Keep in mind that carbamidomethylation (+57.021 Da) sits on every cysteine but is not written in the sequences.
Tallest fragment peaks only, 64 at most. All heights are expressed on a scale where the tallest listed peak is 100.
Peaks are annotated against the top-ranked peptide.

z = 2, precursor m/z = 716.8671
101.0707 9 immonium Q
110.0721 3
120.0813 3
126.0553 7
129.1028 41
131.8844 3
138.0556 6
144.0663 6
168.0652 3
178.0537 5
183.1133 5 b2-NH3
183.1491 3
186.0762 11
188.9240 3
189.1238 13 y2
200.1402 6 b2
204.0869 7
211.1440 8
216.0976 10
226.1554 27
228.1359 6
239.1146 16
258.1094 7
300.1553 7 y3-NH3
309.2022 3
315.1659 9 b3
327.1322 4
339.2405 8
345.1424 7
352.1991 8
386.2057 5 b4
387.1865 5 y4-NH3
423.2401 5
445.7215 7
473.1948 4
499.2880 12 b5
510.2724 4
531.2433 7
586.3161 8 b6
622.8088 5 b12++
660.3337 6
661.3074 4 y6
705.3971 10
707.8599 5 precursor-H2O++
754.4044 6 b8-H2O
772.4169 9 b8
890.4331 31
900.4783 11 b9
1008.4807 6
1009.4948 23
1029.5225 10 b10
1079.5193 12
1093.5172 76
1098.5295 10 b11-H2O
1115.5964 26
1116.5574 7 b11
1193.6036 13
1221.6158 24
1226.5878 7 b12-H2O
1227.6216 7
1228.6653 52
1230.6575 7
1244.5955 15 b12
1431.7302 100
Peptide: AKDALSSVQESQVA (near certain)
Mass error: -0.6 ppm | Share of listed intensity explained: 21% | Protein: Apolipoprotein C-III (APOC3, P02656) | Location: 43-56 | Neutral mass: 1431.720 Da

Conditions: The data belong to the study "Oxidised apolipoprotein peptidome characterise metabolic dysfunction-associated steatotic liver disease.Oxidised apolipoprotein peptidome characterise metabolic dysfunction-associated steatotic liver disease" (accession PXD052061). Sample species: Homo sapiens. The workflow contained no protease digestion step. Data were collected on Q Exactive.